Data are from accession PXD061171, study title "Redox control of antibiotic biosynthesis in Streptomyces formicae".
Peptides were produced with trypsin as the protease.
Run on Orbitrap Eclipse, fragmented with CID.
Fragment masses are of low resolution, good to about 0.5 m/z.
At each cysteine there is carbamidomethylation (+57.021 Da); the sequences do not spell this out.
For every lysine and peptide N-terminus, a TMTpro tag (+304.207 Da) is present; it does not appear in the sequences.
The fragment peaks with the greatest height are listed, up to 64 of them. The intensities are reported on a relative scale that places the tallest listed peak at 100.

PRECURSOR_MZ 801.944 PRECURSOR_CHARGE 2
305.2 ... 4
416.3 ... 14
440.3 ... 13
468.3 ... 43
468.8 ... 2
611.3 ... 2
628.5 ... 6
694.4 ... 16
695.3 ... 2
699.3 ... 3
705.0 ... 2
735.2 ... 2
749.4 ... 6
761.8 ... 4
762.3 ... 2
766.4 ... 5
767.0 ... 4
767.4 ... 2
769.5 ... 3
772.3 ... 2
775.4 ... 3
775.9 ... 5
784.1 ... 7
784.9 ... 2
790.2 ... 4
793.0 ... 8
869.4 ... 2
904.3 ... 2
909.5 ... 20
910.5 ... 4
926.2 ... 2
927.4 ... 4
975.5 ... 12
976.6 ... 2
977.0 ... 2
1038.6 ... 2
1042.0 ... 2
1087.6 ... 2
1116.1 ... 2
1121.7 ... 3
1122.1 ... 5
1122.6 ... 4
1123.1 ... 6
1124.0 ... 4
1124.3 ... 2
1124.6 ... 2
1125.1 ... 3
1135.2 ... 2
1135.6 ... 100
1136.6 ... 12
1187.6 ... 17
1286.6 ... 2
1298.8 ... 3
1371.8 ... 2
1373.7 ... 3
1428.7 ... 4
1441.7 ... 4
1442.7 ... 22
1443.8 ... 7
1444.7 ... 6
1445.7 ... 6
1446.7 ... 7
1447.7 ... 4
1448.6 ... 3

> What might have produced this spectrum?
1. YPEPLAPDVAAR [secure, 99%]

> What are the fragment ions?
416.3 y4, 440.3 a1, 468.3 b1, 628.5 y6, 694.4 b3, 695.3 b3 13C, 699.3 y7, 793.0 p-18^2, 909.5 y9, 910.5 y9 13C, 975.5 b6, 976.6 b6 13C, 1135.6 y11, 1136.6 y11 13C, 1187.6 b8, 1286.6 b9, 1428.7 b11

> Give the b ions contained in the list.
b1, b3, b6, b8, b9 and b11.

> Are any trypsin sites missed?
Count: 0.

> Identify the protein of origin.
ATP-dependent dethiobiotin synthetase BioD (bioD, A0A291Q1D4), residues 70 to 81.

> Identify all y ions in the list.
y4, y6, y7, y9 and y11.